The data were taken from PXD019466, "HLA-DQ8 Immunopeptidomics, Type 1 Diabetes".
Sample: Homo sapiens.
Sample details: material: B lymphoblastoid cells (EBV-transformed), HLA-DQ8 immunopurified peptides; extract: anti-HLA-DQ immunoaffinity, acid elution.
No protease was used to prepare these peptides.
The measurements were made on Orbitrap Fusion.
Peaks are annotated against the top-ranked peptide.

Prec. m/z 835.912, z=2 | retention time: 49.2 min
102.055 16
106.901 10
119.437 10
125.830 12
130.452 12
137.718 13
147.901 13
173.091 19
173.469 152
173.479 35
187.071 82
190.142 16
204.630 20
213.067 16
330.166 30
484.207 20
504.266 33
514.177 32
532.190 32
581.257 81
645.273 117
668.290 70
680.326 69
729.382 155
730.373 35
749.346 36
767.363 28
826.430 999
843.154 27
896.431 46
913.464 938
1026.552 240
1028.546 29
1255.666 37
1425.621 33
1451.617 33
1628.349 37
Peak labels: 102.055 -> immonium E, 187.071 -> b2, 330.166 -> int(TDL), 484.207 -> int(PQEE), 504.266 -> y4, 514.177 -> b5-H2O, 532.190 -> b5, 581.257 -> int(PPQEE), 645.273 -> b6, 680.326 -> int(PPQEEV), 729.382 -> y6, 826.430 -> y7, 896.431 -> y8-NH3, 913.464 -> y8, 1026.552 -> y9
ID: GEETDLISPPQEEVK
Confidence: near certain
Alternative assignments: none
Modifications: none; Elemental formula: C71H115N17O29; Theoretical neutral mass: 1669.8047 Da; Intensity explained: 81%; Bond coverage: 7 of 14